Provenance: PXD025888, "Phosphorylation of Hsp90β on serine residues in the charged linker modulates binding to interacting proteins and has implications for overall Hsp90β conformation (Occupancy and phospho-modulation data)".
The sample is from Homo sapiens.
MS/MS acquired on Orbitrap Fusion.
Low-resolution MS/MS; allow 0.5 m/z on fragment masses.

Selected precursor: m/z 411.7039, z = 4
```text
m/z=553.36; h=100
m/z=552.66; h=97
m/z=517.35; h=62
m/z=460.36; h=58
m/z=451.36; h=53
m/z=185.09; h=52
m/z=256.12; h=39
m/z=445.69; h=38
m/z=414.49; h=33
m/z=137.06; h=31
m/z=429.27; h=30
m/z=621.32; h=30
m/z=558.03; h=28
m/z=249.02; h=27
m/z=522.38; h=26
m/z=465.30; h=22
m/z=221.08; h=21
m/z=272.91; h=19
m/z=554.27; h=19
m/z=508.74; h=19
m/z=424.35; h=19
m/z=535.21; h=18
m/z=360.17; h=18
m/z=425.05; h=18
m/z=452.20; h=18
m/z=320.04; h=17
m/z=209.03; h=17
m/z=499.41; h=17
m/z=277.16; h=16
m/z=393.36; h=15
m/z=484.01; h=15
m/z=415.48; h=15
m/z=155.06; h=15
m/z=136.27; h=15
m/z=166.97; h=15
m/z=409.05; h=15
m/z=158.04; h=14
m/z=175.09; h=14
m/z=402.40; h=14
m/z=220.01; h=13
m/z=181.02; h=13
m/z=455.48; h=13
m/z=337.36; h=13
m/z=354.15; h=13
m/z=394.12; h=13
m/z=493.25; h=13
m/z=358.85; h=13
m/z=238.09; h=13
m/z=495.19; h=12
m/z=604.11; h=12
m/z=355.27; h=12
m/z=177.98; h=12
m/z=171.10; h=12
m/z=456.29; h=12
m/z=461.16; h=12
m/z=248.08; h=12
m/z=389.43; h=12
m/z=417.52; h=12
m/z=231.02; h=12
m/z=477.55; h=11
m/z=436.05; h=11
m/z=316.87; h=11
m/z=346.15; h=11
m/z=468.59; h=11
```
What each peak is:
185.09	y1
256.12	y2
460.36	y8 2+
517.35	y9 2+
552.66	y10 2+
553.36	y5
554.27	y5 M+1
621.32	y11 2+
Candidate: NC(+57.02)QHANAER(+10.01)PTVAR(+10.01) (prob. 0.99)
Monoisotopic mass: 1642.7861 Da | Precursor mass error: +0.2 ppm | Intensity explained: 32% | Cleavages seen: 7 of 13 | Protein match: U3 small nucleolar RNA-associated protein 18 homolog (UTP18, Q9Y5J1) | Protein positions: 240-253 | Organism: Homo sapiens